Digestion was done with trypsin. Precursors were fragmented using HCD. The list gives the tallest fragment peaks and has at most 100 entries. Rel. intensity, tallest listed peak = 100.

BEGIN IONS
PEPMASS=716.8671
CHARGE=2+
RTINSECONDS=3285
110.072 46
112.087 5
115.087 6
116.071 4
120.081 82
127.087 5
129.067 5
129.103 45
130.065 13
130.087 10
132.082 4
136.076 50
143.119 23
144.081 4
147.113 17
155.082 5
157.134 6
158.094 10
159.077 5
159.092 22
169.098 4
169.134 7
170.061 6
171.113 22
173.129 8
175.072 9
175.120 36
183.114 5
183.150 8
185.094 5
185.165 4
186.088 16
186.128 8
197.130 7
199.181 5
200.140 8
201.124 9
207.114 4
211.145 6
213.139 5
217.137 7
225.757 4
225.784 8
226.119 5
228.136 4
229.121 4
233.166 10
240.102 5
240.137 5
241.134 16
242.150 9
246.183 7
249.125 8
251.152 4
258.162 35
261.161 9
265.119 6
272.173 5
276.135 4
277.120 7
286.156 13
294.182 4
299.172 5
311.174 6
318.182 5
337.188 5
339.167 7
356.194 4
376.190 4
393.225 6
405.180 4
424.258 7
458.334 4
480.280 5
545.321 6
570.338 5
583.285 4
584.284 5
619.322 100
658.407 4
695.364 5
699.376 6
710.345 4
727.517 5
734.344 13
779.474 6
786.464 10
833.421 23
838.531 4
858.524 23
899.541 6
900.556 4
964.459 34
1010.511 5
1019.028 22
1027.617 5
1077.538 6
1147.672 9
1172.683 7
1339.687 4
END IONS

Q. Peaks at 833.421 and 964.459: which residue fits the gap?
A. The residue matching the gap of 131.038 is methionine (M), residue mass 131.040.

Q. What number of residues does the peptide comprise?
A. The peptide is 13 residues long.

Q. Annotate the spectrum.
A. {"y1": 175.12, "y3": 393.23, "y5": 619.32, "y6": 734.34, "y7": 833.42, "y8": 964.46, "y9": 1077.54, "b2": 171.11, "b3": 242.15, "b4": 356.19, "y1-NH3": 158.09, "b4-NH3": 339.17, "b6-NH3": 583.29, "a2": 143.12, "int(LAN)": 299.17, "imm(R-NH3)": 112.09, "imm(F)": 120.08}

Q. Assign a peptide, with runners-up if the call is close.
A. GLANLMVDPEFAR
Estimated probability: 99%

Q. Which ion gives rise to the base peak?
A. The peak at m/z 619.322 comes from y5, that is, the last 5 residues (PEFAR), charge 1+.

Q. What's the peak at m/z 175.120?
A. m/z 175.120 is labelled y1, which refers to the last residue (R), charge 1+.

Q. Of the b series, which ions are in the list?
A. b2, b3 and b4.

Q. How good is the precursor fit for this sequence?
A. The calculated m/z equals 716.8663; accordingly, the error equals +1.1 ppm.